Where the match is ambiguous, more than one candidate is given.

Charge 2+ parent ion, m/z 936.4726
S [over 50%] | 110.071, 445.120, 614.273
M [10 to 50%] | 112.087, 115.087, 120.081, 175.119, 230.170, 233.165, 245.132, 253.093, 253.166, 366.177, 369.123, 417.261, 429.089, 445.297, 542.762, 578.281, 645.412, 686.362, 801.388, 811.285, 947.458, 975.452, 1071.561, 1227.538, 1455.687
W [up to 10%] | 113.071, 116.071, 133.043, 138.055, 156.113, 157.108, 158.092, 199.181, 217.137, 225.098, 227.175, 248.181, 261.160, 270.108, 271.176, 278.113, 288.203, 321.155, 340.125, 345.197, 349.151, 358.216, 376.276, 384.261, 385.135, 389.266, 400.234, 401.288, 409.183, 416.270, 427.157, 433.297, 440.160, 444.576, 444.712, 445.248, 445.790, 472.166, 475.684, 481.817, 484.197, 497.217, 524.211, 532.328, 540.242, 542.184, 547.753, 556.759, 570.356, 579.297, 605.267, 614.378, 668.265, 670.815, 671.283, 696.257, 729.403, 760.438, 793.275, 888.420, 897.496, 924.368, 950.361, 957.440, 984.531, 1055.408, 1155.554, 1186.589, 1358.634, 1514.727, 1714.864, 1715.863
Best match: FLRPGDDSSHDLMLLR (confidence 0.99)
Mods: none | Chemical formula: C81H130N24O25S | Calculated monoisotopic mass: 1870.9360 Da | Error: -2.8 ppm | Explained intensity: 61% | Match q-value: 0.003 | Protein match: Prostate-specific antigen (KLK3, P07288) | Location: 110-125 | Observed mass: 1870.931 Da
Interpreted peaks: 175.12 y1, 288.20 y2, 401.29 y3, 532.33 y4, 645.41 y5, 760.44 y6, 897.50 y7, 984.53 y8, 1071.56 y9, 1186.59 y10, 1358.63 y12, 1455.69 y13, 261.16 b2, 417.26 b3, 686.36 b6, 801.39 b7, 888.42 b8, 444.71 b8++, 975.45 b9, 556.76 b10++, 1227.54 b11, 614.27 b11++, 670.82 b12++, 157.11 y1-H2O, 158.09 y1-NH3, 271.18 y2-NH3, 384.26 y3-NH3, 400.23 b3-NH3, 957.44 b9-H2O, 547.75 b10-H2O++, 605.27 b11-H2O++, 233.17 a2, 389.27 a3, 947.46 a9, 199.18 LL-CO internal, 217.14 LM-CO internal, 225.10 SH internal, 227.18 LL internal, 245.13 LM internal, 253.09 HD internal, 270.11 PGD internal, 340.13 SHD internal, 358.22 LML internal, 366.18 HDL internal, 385.14 PGDD internal, 427.16 DSSH internal, 472.17 PGDDS internal, 497.22 HDLM internal, 110.07 imm H, 112.09 imm R-NH3, 120.08 imm F

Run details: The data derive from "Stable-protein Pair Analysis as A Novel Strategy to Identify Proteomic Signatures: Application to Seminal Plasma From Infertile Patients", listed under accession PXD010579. The sample material stems from Homo sapiens. Conditions of this sample: material: seminal plasma. Digested with trypsin. Spectra were acquired by HCD fragmentation; the instrument was LTQ Orbitrap Velos.